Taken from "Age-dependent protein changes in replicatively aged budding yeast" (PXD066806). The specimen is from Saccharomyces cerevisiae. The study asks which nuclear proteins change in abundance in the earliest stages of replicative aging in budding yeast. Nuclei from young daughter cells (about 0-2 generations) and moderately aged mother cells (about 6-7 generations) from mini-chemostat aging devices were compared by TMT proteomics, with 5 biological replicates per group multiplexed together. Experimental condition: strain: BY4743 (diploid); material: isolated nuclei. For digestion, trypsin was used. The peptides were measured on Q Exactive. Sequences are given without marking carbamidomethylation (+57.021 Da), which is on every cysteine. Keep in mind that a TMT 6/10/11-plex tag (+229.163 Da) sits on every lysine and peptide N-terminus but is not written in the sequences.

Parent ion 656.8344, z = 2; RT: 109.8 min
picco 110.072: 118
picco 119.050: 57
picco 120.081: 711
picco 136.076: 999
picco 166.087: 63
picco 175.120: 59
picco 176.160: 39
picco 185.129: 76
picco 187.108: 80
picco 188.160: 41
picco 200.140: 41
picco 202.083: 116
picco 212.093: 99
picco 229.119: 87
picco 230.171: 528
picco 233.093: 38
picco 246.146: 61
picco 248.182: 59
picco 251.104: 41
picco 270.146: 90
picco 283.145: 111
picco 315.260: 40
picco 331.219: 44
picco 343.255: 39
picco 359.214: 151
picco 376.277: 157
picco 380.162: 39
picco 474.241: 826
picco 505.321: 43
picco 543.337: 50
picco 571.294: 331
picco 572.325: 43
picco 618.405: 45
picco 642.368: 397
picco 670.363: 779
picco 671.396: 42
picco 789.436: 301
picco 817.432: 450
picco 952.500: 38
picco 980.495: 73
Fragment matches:
- 246.146: y2 +NL
- 359.214: b1 +E
- 474.241: b2 +D
- 571.294: b3 +P
- 670.363: b4 +V
- 817.432: b5 +F
- 980.495: b6 +Y
- 229.119: y2-NH3
- 331.219: a1
- 642.368: a4
- 789.436: a5
- 952.500: a6
- 202.083: internal-SN
- 233.093: internal-YS-H2O
- 251.104: internal-YS
- 120.081: F immonium
- 136.076: Y immonium
- 230.171: whole tag
Best candidate: EDPVFYSNL
Estimated confidence: secure
Competing matches: -
Modified residues: only the fixed ones; Molecular formula: C58[13C]4H90N11[15N]O19; Calculated mass: 1311.6550 Da; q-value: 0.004; Organism: Saccharomyces cerevisiae; Observed mass: 1311.654 Da; Termini: one end was not made by the enzyme